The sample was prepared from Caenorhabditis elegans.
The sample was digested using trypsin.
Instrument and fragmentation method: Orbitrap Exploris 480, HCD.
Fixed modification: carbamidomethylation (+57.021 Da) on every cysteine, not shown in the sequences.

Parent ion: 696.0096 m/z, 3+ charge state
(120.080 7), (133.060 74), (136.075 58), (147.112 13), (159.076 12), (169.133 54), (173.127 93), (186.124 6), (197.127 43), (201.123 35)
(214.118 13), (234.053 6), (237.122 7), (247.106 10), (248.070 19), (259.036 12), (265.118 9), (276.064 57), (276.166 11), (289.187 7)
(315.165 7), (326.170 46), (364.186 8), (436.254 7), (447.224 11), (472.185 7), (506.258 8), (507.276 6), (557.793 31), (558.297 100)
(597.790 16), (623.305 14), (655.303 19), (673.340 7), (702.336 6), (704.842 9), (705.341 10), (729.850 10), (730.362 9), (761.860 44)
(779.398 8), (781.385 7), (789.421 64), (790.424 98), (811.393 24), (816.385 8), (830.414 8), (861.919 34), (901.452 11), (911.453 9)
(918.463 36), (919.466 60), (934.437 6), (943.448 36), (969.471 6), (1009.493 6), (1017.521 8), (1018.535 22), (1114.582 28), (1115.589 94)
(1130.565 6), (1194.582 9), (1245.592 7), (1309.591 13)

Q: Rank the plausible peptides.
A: SLYTVNVN[Deamidated]GQEVM[Oxidation]KTETR
Certainty: 99%

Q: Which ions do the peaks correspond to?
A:
  136.075 imm(Y)
  173.127 a2
  201.123 b2
  276.166 y2
  315.165 internal TVN
  364.186 b3
  447.224 b4-H2O
  506.258 y4
  597.790 y10++
  623.305 y11-CH4SO++
  655.303 y11++
  704.842 y12++
  705.341 y12++ M+1
  761.860 y13++
  779.398 y14-CH4SO++
  781.385 y6
  811.393 y14++
  861.919 y15++
  911.453 y16-CH4SO++
  934.437 y16-H2O++
  943.448 y16++
  1009.493 y8
  1194.582 y10
  1309.591 y11